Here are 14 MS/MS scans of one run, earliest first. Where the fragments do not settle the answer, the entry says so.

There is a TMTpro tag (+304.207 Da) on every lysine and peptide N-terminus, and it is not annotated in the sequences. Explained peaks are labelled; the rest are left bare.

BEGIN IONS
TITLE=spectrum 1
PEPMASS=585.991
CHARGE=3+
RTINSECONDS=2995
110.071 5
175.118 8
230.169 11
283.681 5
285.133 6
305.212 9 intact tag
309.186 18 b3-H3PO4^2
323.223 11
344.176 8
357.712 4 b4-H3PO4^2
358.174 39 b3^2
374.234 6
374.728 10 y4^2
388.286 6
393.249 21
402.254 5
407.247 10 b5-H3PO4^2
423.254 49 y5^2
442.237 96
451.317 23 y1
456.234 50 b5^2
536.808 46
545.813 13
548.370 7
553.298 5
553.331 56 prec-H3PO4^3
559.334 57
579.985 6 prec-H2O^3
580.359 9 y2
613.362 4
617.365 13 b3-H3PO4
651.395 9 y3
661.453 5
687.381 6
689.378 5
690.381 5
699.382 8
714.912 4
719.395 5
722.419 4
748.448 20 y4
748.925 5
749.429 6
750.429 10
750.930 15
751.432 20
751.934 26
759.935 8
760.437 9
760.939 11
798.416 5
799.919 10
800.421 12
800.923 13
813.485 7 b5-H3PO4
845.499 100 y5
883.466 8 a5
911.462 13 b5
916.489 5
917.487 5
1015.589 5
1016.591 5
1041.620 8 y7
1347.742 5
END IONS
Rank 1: SRS[Phospho]PVPPAEK (prob. 70%); or S[Phospho]RSPVPPAEK (prob. 25%)
The doubt is over which residue is modified.
Observed mass: 1754.951 Da

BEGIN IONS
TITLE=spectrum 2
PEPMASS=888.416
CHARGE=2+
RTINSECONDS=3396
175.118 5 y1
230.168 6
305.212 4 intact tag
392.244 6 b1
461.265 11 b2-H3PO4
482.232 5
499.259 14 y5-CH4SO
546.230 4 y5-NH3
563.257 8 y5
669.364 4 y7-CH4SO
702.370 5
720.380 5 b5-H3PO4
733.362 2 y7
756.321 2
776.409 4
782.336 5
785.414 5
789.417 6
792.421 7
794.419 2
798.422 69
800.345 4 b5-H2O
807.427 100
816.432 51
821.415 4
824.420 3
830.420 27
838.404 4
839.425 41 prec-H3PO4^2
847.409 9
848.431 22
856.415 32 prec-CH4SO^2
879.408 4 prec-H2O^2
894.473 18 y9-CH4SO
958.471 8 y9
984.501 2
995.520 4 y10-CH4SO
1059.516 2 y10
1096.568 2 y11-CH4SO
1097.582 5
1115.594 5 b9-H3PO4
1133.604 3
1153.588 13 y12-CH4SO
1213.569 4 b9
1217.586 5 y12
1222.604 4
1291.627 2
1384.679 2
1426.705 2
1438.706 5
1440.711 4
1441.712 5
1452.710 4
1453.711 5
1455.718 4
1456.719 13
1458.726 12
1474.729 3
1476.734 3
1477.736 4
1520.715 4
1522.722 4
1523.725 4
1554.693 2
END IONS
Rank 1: SS[Phospho]GTTPQGLPGSM[Oxidation]R (prob. 85%); or none of these (prob. 15%)
Observed mass: 1774.817 Da
Order taken from the database: G3-T4, P6-Q7, G8-L9, P10-M13

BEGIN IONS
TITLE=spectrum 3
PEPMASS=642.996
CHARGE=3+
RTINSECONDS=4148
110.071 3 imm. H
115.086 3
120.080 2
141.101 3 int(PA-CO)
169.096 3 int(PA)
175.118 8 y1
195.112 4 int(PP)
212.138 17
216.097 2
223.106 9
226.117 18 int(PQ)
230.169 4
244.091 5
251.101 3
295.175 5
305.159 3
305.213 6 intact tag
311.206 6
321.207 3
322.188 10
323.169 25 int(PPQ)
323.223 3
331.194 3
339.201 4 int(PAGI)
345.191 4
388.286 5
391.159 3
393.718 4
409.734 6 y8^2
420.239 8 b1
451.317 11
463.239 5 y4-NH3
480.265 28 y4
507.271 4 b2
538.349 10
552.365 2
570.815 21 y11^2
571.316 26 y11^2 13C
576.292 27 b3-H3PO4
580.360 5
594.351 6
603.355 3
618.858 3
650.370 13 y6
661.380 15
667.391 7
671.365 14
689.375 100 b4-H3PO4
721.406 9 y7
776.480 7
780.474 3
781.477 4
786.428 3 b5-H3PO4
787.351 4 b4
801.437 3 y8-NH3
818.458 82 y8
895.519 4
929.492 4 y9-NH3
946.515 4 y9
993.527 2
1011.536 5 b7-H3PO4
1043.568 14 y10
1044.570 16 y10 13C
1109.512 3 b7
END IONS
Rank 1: DSS[Phospho]LPPQPAGIPAHR (prob. 98%)
Observed mass: 1925.966 Da
Order taken from the database: S3-L4, G10-I11, P12-H14

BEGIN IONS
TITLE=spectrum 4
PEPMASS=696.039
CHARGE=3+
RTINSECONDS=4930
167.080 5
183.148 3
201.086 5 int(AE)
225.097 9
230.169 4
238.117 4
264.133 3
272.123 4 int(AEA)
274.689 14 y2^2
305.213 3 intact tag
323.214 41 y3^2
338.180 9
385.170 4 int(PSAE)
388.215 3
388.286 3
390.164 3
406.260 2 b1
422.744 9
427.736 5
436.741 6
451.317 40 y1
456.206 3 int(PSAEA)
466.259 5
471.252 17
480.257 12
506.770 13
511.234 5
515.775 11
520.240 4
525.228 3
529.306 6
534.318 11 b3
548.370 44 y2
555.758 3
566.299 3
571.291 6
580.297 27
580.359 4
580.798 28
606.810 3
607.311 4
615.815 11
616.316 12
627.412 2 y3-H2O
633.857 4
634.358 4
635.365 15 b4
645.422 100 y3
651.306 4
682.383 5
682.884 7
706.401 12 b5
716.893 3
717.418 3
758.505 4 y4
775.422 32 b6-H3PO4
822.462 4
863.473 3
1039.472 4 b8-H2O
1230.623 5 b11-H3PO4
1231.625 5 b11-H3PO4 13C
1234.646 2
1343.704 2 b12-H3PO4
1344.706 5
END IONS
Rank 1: TGATAS[Phospho]PSAEALPPK (prob. 99%)
Observed mass: 2085.095 Da
Order taken from the database: G2-A3, S6-A11

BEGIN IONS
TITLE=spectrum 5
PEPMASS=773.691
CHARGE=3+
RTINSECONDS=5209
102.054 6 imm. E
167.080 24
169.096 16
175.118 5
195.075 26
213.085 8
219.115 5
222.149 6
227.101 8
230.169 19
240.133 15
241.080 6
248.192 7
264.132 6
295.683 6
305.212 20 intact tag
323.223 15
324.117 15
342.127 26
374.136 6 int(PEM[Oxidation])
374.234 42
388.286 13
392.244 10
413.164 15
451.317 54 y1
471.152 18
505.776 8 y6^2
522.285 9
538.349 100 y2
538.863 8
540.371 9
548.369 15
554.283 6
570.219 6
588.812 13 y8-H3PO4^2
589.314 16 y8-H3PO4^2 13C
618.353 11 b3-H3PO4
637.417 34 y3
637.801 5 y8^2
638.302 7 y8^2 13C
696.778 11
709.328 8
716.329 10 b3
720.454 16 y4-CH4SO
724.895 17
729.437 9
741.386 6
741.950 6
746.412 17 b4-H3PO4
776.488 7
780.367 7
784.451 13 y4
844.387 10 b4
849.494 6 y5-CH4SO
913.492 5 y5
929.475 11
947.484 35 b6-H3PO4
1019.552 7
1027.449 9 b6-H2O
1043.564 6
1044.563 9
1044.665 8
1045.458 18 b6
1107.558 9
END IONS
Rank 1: S[Phospho]PFQSNPS[Phospho]PEM[Oxidation]VSK (prob. 90%)
Observed mass: 2318.051 Da
Order taken from the database: S1-F3, S5-N6, P7-S8

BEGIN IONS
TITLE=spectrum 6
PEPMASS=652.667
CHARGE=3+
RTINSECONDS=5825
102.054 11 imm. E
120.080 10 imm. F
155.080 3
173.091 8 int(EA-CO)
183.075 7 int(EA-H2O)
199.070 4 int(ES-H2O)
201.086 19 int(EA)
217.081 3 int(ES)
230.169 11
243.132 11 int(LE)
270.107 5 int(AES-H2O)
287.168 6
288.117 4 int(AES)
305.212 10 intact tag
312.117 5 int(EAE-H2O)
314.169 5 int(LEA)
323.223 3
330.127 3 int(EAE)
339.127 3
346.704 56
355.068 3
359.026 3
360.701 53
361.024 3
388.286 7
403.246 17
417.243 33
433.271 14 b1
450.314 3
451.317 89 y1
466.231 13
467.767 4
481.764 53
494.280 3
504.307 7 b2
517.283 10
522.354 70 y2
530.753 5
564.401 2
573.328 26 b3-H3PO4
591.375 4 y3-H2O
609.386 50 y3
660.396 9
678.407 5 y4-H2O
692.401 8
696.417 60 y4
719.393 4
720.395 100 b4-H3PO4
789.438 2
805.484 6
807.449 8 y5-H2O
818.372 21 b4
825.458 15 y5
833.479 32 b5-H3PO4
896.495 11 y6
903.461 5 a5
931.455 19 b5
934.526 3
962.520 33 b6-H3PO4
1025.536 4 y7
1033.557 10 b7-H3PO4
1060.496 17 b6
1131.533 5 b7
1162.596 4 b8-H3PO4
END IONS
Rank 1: QAS[Phospho]FLEAESSAK (prob. 99%)
Observed mass: 1954.979 Da
Order taken from the database: S3-F4

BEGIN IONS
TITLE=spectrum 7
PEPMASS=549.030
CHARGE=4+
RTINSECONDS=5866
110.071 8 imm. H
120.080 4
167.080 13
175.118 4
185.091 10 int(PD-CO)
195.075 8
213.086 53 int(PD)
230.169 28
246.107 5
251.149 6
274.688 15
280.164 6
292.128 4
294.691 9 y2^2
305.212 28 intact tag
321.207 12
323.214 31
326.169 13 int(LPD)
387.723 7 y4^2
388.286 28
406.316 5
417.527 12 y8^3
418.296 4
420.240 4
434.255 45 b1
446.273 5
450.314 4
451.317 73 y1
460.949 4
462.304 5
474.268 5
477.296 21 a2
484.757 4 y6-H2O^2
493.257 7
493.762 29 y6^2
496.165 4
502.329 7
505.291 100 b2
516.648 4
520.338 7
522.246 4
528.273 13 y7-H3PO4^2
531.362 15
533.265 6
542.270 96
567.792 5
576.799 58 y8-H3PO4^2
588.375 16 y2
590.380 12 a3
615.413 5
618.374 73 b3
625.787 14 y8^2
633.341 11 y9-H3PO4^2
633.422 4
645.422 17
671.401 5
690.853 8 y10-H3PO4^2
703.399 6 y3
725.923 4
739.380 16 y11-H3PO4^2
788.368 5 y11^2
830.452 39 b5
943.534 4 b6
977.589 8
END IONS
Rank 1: EALPDLPS[Phospho]PDADHK (prob. 95%)
Observed mass: 2192.091 Da
Order taken from the database: P4-D5, P7-S8, P9-D10

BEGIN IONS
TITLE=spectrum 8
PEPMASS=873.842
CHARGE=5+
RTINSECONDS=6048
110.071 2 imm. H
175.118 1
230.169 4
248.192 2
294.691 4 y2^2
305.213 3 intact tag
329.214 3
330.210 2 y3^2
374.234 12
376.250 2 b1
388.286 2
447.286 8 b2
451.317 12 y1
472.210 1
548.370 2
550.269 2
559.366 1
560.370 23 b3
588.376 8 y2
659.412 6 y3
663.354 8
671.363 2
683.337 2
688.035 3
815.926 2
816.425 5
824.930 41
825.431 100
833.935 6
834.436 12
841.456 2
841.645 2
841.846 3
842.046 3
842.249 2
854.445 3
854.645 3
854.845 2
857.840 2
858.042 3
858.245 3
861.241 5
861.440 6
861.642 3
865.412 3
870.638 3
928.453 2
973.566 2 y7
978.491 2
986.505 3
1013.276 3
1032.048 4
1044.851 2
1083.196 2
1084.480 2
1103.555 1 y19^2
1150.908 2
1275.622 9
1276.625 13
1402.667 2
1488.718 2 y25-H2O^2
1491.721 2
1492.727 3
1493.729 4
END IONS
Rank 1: AAIPPPVYEEPDRPRS[Phospho]PTGPSNSFLANM[Oxidation]GGTVAHK (prob. 35%); or AAIPPPVY[Phospho]EEPDRPRSPTGPSNSFLANM[Oxidation]GGTVAHK (prob. 10%); or none of these (prob. 55%)
The doubt is over which residue is modified.
Observed mass: 4364.174 Da

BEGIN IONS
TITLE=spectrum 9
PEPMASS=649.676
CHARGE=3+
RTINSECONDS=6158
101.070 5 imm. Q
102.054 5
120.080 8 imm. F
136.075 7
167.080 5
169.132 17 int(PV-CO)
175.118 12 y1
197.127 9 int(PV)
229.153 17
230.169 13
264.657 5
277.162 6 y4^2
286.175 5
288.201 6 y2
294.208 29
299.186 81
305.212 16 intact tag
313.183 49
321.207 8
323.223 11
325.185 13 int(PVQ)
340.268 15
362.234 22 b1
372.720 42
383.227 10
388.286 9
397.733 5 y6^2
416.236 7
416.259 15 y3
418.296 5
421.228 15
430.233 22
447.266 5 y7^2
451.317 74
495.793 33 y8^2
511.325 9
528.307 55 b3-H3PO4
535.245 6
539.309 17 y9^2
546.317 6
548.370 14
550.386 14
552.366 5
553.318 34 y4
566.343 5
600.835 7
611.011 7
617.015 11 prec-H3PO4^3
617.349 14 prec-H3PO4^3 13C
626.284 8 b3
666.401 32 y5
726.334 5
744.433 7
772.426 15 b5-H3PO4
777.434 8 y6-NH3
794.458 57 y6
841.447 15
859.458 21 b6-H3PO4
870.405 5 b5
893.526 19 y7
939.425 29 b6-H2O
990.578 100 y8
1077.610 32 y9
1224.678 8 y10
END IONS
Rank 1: GPS[Phospho]PFSPVQLHQLR (prob. 98%)
Observed mass: 1946.006 Da
Order taken from the database: P2-S3

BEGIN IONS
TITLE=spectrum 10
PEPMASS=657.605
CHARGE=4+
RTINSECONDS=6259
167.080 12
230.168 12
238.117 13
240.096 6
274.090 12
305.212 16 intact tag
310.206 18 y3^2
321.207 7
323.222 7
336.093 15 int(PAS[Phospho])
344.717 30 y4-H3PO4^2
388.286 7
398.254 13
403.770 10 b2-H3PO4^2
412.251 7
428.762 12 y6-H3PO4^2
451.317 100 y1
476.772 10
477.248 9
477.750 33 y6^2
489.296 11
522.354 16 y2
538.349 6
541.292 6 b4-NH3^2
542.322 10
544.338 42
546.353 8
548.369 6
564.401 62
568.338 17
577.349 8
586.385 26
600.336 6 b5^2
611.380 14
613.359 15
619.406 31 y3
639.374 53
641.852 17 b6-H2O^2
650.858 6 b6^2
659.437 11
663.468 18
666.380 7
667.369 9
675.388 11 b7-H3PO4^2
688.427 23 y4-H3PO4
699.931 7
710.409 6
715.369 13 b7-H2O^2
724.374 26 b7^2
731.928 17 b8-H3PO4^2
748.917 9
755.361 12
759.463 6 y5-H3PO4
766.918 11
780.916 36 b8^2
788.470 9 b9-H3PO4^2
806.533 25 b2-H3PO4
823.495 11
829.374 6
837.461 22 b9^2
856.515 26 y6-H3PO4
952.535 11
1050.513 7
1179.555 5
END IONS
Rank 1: KS[Phospho]PPTTM[Oxidation]LLPAS[Phospho]PAK (prob. 98%)
Observed mass: 2626.391 Da
Order taken from the database: K1-T5, P10-S12

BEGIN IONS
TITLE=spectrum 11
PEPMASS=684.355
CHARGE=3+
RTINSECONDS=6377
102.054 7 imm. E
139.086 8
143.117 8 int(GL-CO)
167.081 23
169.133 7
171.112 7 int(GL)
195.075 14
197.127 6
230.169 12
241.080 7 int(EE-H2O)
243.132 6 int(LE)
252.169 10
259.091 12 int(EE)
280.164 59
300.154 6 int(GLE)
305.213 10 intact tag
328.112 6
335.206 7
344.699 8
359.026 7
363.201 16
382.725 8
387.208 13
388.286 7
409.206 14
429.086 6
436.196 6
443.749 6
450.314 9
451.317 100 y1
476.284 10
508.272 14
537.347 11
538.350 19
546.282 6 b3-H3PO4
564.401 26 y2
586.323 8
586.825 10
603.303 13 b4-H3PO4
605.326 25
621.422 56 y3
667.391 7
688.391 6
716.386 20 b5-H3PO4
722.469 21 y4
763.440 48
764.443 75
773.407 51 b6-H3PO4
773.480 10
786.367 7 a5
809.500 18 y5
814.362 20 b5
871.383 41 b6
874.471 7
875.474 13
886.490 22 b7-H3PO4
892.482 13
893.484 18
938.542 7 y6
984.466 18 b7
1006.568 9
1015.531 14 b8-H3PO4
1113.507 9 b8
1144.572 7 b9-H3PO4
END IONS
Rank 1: DGS[Phospho]GLGLEESTGLK (prob. 95%)
Observed mass: 2050.043 Da
Order taken from the database: D1-L5

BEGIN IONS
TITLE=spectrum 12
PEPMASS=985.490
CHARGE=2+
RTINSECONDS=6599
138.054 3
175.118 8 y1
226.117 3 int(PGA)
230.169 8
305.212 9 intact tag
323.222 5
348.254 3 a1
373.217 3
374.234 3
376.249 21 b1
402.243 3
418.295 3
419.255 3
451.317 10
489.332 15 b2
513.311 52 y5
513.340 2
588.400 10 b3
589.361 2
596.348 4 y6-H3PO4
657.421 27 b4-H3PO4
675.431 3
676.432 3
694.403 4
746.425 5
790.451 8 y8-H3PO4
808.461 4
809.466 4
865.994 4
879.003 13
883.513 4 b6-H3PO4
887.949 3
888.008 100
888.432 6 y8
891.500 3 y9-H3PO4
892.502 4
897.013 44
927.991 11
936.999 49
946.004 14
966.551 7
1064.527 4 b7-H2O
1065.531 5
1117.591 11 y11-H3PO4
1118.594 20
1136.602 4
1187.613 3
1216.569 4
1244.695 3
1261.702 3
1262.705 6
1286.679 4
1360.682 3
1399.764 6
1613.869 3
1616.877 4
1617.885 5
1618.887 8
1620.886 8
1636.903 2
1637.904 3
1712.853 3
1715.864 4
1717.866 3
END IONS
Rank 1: ALVS[Phospho]PETPPT[Phospho]PGALR (prob. 85%); or ALVS[Phospho]PET[Phospho]PPTPGALR (prob. 10%)
The doubt is over which residue is modified.
Observed mass: 1968.965 Da
Order taken from the database: S4-T7, P8-T10, P11-L14

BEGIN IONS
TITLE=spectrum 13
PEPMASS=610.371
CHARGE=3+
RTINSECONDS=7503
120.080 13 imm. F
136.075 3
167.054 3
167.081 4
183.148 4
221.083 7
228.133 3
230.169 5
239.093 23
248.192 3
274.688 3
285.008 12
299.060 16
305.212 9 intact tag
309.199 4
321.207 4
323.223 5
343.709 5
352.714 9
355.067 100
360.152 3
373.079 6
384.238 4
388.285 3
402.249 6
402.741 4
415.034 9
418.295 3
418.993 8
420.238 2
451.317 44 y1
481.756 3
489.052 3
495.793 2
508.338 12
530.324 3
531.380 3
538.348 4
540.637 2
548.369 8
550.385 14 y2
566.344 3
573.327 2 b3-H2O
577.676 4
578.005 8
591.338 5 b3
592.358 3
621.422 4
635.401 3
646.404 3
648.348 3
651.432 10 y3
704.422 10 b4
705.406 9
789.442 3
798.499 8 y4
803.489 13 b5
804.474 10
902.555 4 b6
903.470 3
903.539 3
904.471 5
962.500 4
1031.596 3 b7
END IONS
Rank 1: GQTLVVQ[Deamidated]FTVK (prob. 98%)
Observed mass: 1828.091 Da
Order taken from the database: G1-T3

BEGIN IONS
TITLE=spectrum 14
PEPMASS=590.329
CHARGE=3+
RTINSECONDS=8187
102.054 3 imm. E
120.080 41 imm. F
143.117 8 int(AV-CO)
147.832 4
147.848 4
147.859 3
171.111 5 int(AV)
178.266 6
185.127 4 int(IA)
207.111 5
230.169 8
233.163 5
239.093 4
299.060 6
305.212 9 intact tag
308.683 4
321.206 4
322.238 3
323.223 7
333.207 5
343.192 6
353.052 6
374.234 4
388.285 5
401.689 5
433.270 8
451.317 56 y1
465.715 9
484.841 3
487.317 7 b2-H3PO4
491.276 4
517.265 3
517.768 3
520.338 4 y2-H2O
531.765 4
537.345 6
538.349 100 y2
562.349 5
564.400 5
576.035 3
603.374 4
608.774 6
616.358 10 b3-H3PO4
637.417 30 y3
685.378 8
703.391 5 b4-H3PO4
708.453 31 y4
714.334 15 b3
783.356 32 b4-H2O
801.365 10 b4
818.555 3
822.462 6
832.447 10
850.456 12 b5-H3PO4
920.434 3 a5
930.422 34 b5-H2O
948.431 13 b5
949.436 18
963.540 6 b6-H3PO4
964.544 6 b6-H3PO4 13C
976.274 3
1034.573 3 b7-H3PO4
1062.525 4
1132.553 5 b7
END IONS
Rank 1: S[Phospho]LESFIAVSK (prob. 95%)
Observed mass: 1767.965 Da
Order taken from the database: S1-E3

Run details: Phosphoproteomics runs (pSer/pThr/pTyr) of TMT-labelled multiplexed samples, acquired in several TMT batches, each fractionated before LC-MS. TMT-labelled peptides enriched for phosphopeptides (pS/pT/pY), fractionated, analysed by LC-MS with a 180 min gradient. Sample details: fraction: 5. Enzyme: trypsin. The peptide ions were fragmented by HCD.